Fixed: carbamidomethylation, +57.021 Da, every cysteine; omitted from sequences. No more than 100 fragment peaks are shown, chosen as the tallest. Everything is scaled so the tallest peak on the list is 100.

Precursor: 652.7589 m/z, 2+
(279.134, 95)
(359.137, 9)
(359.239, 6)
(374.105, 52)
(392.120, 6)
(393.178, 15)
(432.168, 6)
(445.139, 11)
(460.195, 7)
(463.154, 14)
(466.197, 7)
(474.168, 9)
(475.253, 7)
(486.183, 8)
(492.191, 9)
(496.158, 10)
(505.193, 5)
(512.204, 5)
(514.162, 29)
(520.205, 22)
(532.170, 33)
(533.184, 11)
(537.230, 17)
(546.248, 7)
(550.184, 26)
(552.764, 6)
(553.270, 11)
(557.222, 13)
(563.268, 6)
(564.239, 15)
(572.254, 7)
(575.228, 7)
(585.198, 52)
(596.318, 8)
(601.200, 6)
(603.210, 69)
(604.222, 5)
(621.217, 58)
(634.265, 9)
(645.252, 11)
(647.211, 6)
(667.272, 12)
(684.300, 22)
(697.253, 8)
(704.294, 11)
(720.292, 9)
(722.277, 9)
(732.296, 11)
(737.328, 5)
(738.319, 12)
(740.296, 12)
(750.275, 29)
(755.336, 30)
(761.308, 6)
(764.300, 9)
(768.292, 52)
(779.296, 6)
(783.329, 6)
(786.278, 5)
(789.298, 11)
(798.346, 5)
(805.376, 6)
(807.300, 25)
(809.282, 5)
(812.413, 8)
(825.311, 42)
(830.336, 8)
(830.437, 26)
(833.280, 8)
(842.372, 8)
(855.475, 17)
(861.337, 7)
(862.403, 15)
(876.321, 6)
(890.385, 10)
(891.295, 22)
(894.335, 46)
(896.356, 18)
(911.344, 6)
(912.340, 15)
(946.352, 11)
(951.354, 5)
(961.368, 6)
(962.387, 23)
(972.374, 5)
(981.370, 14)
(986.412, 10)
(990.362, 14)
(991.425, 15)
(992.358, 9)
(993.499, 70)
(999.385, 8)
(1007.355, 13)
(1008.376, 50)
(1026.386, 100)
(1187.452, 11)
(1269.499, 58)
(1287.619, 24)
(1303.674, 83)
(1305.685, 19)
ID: EDM[Oxidation]ASAFGSNPY
Confidence: near certain
Close rivals: none in contention
Formula: C55H77N13O22S; Matched intensity: 51%; Cleavages seen: 8 of 11; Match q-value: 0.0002; Observed mass: 1303.503 Da; Peptide ends: one end was not made by the enzyme
Fragment matches: 279.134: y2+, 374.105: b3-H2O+, 392.120: b3+, 393.178: y3+, 445.139: b4-H2O+, 463.154: b4+, 486.183: b5-CH4SO+, 520.205: y5-NH3+, 532.170: b5-H2O+, 537.230: y5+, 550.184: b5+, 557.222: b6-CH4SO+, 603.210: b6-H2O+, 621.217: b6+, 667.272: y6-NH3+, 684.300: y6+, 704.294: b7-CH4SO+, 737.328: y7-H2O+, 738.319: y7-NH3+, 740.296: a7+, 750.275: b7-H2O+, 755.336: y7+, 761.308: b8-CH4SO+, 768.292: b7+, 807.300: b8-H2O+, 825.311: b8+, 842.372: y8+, 894.335: b9-H2O+, 912.340: b9+, 962.387: b10-CH4SO+, 1008.376: b10-H2O+, 1026.386: b10+

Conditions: The biological source of the sample is Phytophthora nicotianae. Experimental condition: material: zoospore cell body membrane fraction; time: zoospore stage; medium: V8 liquid medium, then 2% water agar for 7 days, zoospores released in water; extract: membrane-enriched (Mem-PER), SDS-PAGE gel band in-gel tryptic digest. The digestion used trypsin. Measurements were performed with timsTOF Pro as the instrument.